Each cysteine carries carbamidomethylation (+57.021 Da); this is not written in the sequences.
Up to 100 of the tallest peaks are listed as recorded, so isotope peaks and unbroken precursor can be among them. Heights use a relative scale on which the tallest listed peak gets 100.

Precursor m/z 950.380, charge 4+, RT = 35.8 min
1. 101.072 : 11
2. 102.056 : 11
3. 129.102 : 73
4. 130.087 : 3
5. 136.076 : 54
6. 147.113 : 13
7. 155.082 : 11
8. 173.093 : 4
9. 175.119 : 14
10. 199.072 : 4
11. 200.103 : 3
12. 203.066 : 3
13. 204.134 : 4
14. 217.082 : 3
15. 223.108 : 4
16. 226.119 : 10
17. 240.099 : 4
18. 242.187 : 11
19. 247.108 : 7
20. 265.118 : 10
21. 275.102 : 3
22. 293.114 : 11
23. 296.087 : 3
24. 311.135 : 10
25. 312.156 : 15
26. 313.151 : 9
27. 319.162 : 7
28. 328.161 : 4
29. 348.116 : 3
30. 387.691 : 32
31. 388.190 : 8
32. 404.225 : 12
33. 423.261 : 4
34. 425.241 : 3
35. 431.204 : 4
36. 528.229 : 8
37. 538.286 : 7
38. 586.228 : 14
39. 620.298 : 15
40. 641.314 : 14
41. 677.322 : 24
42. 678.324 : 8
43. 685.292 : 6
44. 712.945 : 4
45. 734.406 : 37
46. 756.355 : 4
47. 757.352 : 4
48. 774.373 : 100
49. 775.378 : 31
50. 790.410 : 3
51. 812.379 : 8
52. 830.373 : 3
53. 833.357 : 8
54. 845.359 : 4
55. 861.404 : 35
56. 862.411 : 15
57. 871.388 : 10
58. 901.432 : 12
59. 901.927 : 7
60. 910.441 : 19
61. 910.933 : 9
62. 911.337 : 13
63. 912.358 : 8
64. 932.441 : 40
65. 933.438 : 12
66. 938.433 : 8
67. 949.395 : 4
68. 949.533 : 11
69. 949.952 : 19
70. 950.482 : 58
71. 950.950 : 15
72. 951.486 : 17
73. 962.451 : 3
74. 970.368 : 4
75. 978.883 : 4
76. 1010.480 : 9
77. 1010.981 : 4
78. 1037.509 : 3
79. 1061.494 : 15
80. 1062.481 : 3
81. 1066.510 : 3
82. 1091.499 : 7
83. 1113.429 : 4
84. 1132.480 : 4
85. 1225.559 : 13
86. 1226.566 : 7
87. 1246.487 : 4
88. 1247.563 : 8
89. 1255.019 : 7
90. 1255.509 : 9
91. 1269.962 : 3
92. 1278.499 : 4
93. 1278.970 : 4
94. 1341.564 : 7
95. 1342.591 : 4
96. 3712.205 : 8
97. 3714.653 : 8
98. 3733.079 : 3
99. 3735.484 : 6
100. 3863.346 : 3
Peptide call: EYGSQEGKHDYDDSSEEQSAEDSYEASPGSETQR as its M+1 isotope, 40%; or EYGSQEGKHDYDDSSEEQ[Deamidated]SAEDSYEASPGSETQR, 35%; or EYGSQ[Deamidated]EGKHDYDDSSEEQSAEDSYEASPGSETQR, 15%
Protein match: RNA-binding protein 10 (RBM10, P98175)
Taxon: Homo sapiens
Neutral mass: 3797.491 Da (M+1 peak)
Fragment annotation (best match): y1 = 175.119, y3 = 404.225, y5 = 620.298, y6 = 677.322, y7 = 774.373, y7^2+ = 387.691, y8 = 861.404, y8^2+ = 431.204, y9 = 932.441, y10 = 1061.494, b2 = 293.114, b17^2+ = 978.883, y7-H2O = 756.355, b2-H2O = 275.102, b17-NH3^2+ = 970.368, b20-NH3^2+ = 1113.429, b23-NH3^2+ = 1278.970, a1 = 102.056, a2 = 265.118, internal PG = 155.082, internal SE-H2O = 199.072, internal DS = 203.066, internal SE = 217.082, internal ASPG = 313.151, Q immonium = 101.072, Y immonium = 136.076, y7^2+ isotope = 388.190, y6 isotope = 678.324, y7-H2O isotope = 757.352, y7 isotope = 775.378, y8 isotope = 862.411, y9 isotope = 933.438

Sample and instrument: Taxonomy: Homo sapiens. Conditions of this sample: strain: primary human umbilical vein endothelial cells (HUVEC); material: cells; extract: nuclear protein fraction; treatment: untreated control; method: Q Exactive, data-dependent label-free. Digestion was done with trypsin. The fragments were produced by HCD.